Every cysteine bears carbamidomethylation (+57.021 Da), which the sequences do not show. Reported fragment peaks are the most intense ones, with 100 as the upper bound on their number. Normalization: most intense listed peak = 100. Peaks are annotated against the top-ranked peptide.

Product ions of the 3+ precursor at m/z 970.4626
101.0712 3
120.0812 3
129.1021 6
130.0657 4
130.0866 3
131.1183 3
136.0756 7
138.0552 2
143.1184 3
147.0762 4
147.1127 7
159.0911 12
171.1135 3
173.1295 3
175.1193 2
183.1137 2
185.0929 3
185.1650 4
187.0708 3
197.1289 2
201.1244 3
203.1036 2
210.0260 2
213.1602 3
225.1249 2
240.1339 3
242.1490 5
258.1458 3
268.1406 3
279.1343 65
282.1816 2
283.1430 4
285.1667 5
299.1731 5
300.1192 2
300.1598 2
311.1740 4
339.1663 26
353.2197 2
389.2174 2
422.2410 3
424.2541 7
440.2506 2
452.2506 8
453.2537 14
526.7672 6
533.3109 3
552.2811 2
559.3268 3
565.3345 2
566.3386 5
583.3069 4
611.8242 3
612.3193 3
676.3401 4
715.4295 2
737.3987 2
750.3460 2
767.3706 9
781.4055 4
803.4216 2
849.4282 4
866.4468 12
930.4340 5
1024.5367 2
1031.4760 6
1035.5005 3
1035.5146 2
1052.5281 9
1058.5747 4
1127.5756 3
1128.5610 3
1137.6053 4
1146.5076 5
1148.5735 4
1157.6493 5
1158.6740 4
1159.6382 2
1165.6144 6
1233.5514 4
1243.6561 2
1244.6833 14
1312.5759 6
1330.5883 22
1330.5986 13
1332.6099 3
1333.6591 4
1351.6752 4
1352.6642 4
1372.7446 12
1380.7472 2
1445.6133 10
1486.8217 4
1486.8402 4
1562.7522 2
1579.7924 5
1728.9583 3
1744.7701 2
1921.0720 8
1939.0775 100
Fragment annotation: none made
Candidate: no reliable match
Neutral mass: 2908.366 Da

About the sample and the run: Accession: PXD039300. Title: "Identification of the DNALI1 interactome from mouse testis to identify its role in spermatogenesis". Biological source: Mus musculus. Experimental condition: material: testis; genotype: wild type; treatment: anti-DNALI1 immunoprecipitation; extract: anti-DNALI1 immunoprecipitate; method: Orbitrap Fusion HCD DDA. Digestion of the proteins employed trypsin. The peak lists were processed by MaxQuant, which moves fragments of known charge to their 1+ m/z.